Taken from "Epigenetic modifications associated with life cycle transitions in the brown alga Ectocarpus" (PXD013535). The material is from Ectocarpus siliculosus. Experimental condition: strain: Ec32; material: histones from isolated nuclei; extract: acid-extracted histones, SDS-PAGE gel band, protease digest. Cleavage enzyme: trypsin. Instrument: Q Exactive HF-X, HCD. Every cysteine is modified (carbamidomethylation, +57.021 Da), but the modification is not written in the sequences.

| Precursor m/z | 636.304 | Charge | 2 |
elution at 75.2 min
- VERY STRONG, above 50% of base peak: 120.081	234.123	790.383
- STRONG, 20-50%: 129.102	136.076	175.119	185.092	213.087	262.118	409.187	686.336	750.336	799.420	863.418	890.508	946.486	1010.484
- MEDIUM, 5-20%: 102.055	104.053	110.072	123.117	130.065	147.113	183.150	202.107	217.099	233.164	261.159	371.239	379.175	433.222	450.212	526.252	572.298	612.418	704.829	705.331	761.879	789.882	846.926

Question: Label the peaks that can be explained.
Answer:
  104.053 Imm-M
  120.081 Imm-F
  175.119 y1
  233.164 FL-CO internal
  234.123 a2
  261.159 FL internal
  262.118 b2
  379.175 y3
  409.187 b3
  450.212 y4
  686.336 y6-CH4SO
  750.336 y6
  799.420 y7-CH4SO
  863.418 y7
  946.486 y8-CH4SO
  1010.484 y8

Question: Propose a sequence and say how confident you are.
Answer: {"NFFLNWAGM[+15.9949]R": "99%"}

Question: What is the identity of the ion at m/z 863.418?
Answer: What appears at m/z 863.418 is y7, namely the last 7 residues (LNWAGMR), charge 1+.

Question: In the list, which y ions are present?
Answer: y1, y3, y4, y6, y7 and y8.

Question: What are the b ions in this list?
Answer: b2 and b3.